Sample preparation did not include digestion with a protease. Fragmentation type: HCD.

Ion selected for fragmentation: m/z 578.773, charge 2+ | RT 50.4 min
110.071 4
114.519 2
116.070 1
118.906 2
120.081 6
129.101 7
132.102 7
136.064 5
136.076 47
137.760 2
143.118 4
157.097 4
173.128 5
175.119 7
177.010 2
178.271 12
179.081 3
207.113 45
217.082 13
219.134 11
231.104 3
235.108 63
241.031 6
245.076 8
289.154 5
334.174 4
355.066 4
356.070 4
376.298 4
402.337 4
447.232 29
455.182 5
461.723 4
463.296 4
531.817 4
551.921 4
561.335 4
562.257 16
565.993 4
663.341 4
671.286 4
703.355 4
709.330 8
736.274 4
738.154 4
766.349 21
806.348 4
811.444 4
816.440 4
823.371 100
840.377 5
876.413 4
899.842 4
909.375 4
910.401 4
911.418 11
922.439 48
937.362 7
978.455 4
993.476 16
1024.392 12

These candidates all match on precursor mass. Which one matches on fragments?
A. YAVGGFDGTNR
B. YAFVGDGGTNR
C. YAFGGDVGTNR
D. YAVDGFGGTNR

A, which is YAVGGFDGTNR.

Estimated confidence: 99%
What each peak is: y1 175.119, y4 447.232, y5 562.257, y6 709.330, y7 766.349, y8 823.371, y9 922.439, y9^2+ 461.723, y10 993.476, b2 235.108, b3 334.174, y8-NH3 806.348, a2 207.113, int. VG-CO 129.101, int. VG 157.097, imm. F 120.081, imm. Y 136.076